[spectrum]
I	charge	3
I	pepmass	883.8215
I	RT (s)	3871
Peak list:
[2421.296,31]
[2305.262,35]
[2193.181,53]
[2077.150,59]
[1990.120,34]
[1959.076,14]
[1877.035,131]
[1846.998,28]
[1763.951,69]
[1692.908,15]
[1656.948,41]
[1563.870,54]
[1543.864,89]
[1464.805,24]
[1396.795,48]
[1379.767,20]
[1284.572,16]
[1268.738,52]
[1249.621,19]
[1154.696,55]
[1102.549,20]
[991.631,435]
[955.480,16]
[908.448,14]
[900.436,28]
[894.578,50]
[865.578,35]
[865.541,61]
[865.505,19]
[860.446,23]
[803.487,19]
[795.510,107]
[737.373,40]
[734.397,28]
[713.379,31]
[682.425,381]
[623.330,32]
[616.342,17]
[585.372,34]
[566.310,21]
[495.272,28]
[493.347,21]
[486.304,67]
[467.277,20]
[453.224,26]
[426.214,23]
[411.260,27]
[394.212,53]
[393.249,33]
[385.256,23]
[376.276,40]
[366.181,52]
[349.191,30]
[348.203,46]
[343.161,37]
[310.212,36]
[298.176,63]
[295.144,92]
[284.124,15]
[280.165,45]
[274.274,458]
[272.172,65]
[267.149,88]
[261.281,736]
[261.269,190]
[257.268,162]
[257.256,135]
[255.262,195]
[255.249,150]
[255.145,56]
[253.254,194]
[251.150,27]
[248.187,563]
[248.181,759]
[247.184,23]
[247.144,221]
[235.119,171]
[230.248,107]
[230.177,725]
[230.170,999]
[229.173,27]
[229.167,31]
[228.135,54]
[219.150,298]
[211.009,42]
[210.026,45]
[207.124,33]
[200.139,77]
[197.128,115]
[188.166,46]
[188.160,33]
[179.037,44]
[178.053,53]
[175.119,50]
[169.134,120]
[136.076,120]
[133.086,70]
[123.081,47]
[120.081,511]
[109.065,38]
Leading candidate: [+229.1629]-DLDSIIAEVK[+229.1629]AQYEEIAQR [low]
Peak identities:
  136.076 Y immonium
  175.119 y1
  230.170 cleaved tag
  616.342 y5
  908.448 y7
  1464.805 y10
  1563.870 y11
  1692.908 y12
  1763.951 y13
  1877.035 y14
  1990.120 y15
  2077.150 y16
  2305.262 y18

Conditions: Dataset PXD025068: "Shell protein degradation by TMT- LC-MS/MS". The sample under study is from Spondylus gaederopus. Shell powder demineralised in cold acetic acid; acid-soluble and insoluble matrices combined, FASP trypsin digestion, C18 cleanup, TMT 11-plex labelling and pooling; EASY-nLC 1200 with Q Exactive HF-X, 77 min gradient, DDA top 10. Sample details: material: shell powder; extract: intracrystalline proteins, acid-soluble and acid-insoluble matrix combined; treatment: artificial ageing by heating at 110 °C; tmt channels: heating times 0, 1, 2, 4, 8, 16, 24, 48, 96, 240 h plus blank. Protease for the digest: trypsin.